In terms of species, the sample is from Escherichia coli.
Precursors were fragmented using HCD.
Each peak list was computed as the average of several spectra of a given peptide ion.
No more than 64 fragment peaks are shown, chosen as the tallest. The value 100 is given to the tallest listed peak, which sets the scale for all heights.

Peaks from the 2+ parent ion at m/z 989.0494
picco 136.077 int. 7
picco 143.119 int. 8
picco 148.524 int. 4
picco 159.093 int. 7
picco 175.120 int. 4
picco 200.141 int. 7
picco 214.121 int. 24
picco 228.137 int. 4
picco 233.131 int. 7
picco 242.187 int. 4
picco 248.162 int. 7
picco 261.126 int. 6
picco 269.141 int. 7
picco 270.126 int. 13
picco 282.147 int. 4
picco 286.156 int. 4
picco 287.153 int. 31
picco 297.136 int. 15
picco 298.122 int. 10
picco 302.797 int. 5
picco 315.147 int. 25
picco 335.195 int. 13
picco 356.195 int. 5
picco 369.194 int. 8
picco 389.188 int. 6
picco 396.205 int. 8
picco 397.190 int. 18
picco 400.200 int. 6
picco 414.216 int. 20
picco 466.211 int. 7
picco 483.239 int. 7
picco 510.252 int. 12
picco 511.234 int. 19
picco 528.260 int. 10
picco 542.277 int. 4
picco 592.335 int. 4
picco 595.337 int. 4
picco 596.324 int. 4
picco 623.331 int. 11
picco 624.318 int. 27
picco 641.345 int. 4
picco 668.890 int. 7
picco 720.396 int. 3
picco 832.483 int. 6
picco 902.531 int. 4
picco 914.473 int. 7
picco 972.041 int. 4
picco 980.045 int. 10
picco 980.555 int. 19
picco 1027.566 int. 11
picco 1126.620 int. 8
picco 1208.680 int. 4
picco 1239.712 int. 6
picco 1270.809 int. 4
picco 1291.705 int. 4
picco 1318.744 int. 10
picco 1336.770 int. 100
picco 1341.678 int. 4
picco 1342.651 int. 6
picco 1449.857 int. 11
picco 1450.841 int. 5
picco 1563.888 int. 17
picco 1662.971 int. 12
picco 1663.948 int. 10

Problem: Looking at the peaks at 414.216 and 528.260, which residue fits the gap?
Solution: The observed gap, 114.044, agrees with the residue mass of asparagine (N), 114.043.

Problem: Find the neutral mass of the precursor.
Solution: Neutral mass: 1976.084 Da; formula: (m/z − 1.00728) × 2.

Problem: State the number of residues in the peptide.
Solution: Residue count: 18.

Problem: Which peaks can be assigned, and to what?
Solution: immonium W 159.093, int NL-28 200.141, int VN 214.121, int NL 228.137, y2 248.162, int WV 286.156, a2 287.153, b2-18 297.136, b2-17 298.122, b2 315.147, y3 335.195, b3-18 396.205, b3-17 397.190, int WVN 400.200, b3 414.216, b4-18 510.252, b4-17 511.234, b4 528.260, y6 592.335, b5-18 623.331, b5-17 624.318, b5 641.345, y13^2+ 668.890, y8 720.396, y9 914.473, p-18^2+ 980.045, p-17^2+ 980.555, y10 1027.566, y11 1126.620, y12 1239.712, y13-18 1318.744, y13 1336.770, y14 1449.857, y14 isotope 1450.841, y15 1563.888, y16 1662.971, y16 isotope 1663.948

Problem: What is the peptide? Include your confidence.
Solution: QWVNLPLVLH[Carbamidomethyl]GASGLSTK
Estimated confidence: very high

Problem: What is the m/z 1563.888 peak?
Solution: What appears at m/z 1563.888 is y15, namely the last 15 residues (NLPLVLHGASGLSTK), charge 1+.

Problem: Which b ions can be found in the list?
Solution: b2, b3, b4 and b5.

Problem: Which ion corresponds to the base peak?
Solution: It is y13 at m/z 1336.770: the last 13 residues (PLVLHGASGLSTK), charge 1+.